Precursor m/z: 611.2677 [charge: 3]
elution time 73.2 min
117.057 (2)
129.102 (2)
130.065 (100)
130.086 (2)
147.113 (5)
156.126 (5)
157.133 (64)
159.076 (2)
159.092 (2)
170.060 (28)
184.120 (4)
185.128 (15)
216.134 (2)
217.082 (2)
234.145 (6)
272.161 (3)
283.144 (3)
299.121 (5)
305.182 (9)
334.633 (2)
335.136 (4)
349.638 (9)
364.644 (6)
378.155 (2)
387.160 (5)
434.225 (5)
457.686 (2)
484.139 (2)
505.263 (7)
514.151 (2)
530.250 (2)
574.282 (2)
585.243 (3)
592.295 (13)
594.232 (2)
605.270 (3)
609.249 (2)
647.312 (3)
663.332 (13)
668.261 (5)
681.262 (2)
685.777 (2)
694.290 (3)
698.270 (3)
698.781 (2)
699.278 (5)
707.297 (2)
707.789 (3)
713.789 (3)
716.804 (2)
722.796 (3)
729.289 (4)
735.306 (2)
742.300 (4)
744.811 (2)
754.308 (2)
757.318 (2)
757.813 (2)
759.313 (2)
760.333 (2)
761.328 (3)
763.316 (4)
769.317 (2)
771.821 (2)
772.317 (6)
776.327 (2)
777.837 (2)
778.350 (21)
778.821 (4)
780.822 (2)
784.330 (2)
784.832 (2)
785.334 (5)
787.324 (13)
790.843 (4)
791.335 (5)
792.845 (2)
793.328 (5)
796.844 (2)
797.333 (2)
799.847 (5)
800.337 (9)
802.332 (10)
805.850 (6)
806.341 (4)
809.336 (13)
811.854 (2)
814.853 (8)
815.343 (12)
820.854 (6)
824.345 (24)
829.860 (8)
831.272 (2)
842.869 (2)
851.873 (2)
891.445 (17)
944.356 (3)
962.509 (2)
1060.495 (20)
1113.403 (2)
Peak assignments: y1+ 147.113; y2+ 234.145; y3+ 305.182; y4+ 434.225; y5+ 505.263; y6+ 592.295; y7+ 663.332; y8+ 831.272; y9+ 944.356; y14++ 780.822; y15++ 824.345; b2+ 185.128; b3+ 272.161; y1-H2O+ 129.102; y1-NH3+ 130.086; y2-H2O+ 216.134; y6-H2O+ 574.282; y10-NH3+ 1113.403; y13-H2O++ 707.297; y13-NH3++ 707.789; y14-H2O++ 771.821; y14-NH3++ 772.317; y15-H2O++ 815.343; a2+ 157.133; prec-H2O+++ 605.270; W immonium 159.092
What it could be: {"AISETISWLDASAEASK + an iron(III) ion in place of three protons (+52.911 Da) (site open)": "90%"}
Measured neutral mass: 1830.781 Da

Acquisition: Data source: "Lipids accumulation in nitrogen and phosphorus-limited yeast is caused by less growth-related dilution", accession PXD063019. Species in the dataset: Yarrowia lipolytica and Rhodotorula toruloides. Recorded for this sample: strain: IFO0880; material: cells; method: label-free data-dependent acquisition, Orbitrap Fusion Lumos. The proteins had been digested by trypsin. The fragments were produced by HCD.